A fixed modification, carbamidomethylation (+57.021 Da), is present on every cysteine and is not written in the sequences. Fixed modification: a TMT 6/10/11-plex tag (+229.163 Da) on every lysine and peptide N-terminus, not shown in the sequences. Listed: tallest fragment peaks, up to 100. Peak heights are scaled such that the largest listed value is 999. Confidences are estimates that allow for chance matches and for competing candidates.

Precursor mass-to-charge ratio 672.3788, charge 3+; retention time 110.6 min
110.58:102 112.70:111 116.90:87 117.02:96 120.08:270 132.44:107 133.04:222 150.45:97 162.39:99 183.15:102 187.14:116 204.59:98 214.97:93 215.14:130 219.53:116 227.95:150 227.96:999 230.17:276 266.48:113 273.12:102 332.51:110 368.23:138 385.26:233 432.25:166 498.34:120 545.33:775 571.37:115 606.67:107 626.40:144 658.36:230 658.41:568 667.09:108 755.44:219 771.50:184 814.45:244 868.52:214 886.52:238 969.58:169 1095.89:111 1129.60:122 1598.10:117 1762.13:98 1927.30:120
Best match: MALILDCTLEQLPLR 0.99
Modifications: only the fixed ones
Molecular formula: C86[13C]4H156N21[15N]O25S2
Monoisotopic mass: 2014.1158 Da
Bonds covered: 11 of 14
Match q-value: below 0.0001
Protein match: STING ER exit protein (Steep1, Q9V412)
Residues: 36-50
Protein's organism: Drosophila melanogaster
Precursor neutral mass: 2014.115 Da
Marked peaks: 545.33 [b3], 658.41 [b4], 230.17 [intact tag], 886.52 [b6], 385.26 [y3], 133.04 [imm. C(cam)], 755.44 [y6], 868.52 [y7], 771.50 [b5], 969.58 [y8], 432.25 [b2], 626.40 [y5], 368.23 [y3-NH3], 215.14 [int. TL], 1129.60 [y9], 498.34 [y4], 187.14 [int. TL-CO]

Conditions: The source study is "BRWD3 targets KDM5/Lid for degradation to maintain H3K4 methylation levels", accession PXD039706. The specimen is from Drosophila melanogaster. Experimental condition: material: embryos; time: 18-24 h after egg laying; extract: anti-HA immunoprecipitation; mixed conditions: BRWD3-HA IP and Oregon-R control IP, 3 replicates each. Protein digestion was performed with trypsin. Data were collected with HCD fragmentation on Orbitrap Fusion.